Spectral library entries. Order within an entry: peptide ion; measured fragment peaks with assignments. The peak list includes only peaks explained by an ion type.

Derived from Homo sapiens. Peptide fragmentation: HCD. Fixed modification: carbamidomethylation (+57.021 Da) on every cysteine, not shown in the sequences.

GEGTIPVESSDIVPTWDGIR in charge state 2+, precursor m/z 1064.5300
169.134:19.47 <internal PV-CO>
175.119:18.35 <y1+>
187.072:14.87 <b2+>
197.129:16.54 <internal PV>
244.093:10.45 <b3+>
326.172:15.21 <internal PVE>
327.130:44.41 <b4-H2O+>
345.141:27.73 <b4+>
345.226:40.72 <y3+>
413.204:11.28 <internal PVES>
430.231:19.34 <a5+>
440.215:30.71 <b5-H2O+>
458.225:8.44 <b5+>
615.264:15.98 <internal PVESSD>
827.413:15.50 <y7-NH3+>
835.925:16.04 <y15++>
844.432:100.00 <y7+>
943.503:24.12 <y8+>
1056.589:18.66 <y9+>
1171.610:11.02 <y10+>
1258.647:9.48 <y11+>
1345.673:24.88 <y12+>
1474.720:21.59 <y13+>
1670.842:90.87 <y15+>
Certainty: almost certain

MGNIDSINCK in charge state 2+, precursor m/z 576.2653
104.053:72.41 <M immonium>
129.102:34.11 <y1-H2O+>
130.086:20.12 <y1-NH3+>
147.113:38.72 <y1+>
161.075:7.41 <a2+>
172.072:7.24 <internal GN>
183.113:10.06 <internal SI-H2O>
189.069:23.39 <b2+>
200.140:24.02 <internal NI-CO>
201.124:58.40 <internal SI>
228.135:9.71 <internal NI>
229.119:37.62 <internal ID>
275.081:7.30 <internal NC>
303.113:67.87 <b3+>
307.144:30.79 <y2+>
404.159:18.07 <y3-NH3+>
421.187:49.58 <y3+>
534.270:13.48 <y4+>
621.303:46.68 <y5+>
718.321:9.16 <y6-H2O+>
736.329:100.00 <y6+>
849.415:25.32 <y7+>
946.430:8.03 <y8-NH3+>
963.457:14.65 <y8+>
1003.452:16.02 <y9-NH3+>
1020.478:43.82 <y9+>
Certainty: almost certain

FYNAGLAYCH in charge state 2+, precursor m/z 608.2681
110.072:16.44 <H immonium>
120.081:89.31 <F immonium>
133.043:4.53 <C(cam) immonium>
136.076:100.00 <Y immonium>
156.077:38.43 <y1+>
158.093:3.39 <internal NA-CO>
186.087:8.41 <internal NA>
242.150:8.95 <internal AGL>
243.109:4.35 <internal NAG>
278.112:7.24 <internal YN>
283.144:85.25 <a2+>
298.097:10.68 <y2-H2O+>
311.139:21.62 <b2+>
313.188:3.23 <internal AGLA>
316.107:30.71 <y2+>
425.180:9.94 <b3+>
479.170:23.50 <y3+>
550.206:23.18 <y4+>
663.288:7.74 <y5+>
720.315:25.78 <y6+>
791.353:16.72 <y7+>
888.357:3.88 <y8-NH3+>
905.394:27.37 <y8+>
1068.463:3.01 <y9+>
Certainty: almost certain